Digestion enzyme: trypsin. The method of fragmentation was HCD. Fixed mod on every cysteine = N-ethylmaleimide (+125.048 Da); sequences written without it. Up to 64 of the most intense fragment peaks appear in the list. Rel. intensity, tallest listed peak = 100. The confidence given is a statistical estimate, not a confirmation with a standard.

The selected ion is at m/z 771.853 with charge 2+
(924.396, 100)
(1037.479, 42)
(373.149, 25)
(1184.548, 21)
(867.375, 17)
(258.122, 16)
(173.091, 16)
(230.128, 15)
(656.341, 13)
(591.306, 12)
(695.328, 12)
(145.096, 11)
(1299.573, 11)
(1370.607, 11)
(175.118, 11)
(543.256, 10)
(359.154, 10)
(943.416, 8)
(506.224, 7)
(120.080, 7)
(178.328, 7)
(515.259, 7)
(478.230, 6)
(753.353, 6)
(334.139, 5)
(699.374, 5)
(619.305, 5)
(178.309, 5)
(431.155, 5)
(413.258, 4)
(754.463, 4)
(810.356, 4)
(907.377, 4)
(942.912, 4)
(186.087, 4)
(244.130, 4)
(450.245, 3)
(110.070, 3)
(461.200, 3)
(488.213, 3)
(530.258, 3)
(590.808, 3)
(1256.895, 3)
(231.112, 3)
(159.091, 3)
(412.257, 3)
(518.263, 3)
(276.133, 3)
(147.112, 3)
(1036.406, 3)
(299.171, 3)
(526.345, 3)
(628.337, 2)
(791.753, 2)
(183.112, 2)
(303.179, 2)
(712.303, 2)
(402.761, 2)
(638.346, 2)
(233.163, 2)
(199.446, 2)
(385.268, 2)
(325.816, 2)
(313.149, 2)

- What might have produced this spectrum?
  TAADFLGGDNMFQR
Match probability: 99%

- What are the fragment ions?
  immonium F at 120.080, a2 at 145.096, b2 at 173.091, y1 at 175.118, b3 at 244.130, internal FQ at 276.133, y2 at 303.179, internal ADF at 334.139, b4 at 359.154, y3 at 450.245, a5 at 478.230, b5-H2O at 488.213, b5 at 506.224, b6 at 619.305, y5 at 695.328, y6 at 810.356, y7 at 867.375, y8-NH3 at 907.377, y8 at 924.396, y9 at 1037.479, y10 at 1184.548, y11 at 1299.573, y12 at 1370.607

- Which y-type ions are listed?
  y1, y2, y3, y5, y6, y7, y8, y9, y10, y11 and y12.

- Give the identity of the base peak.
  Identity of m/z 924.396: y8 - the last 8 residues (GGDNMFQR), charge 1+.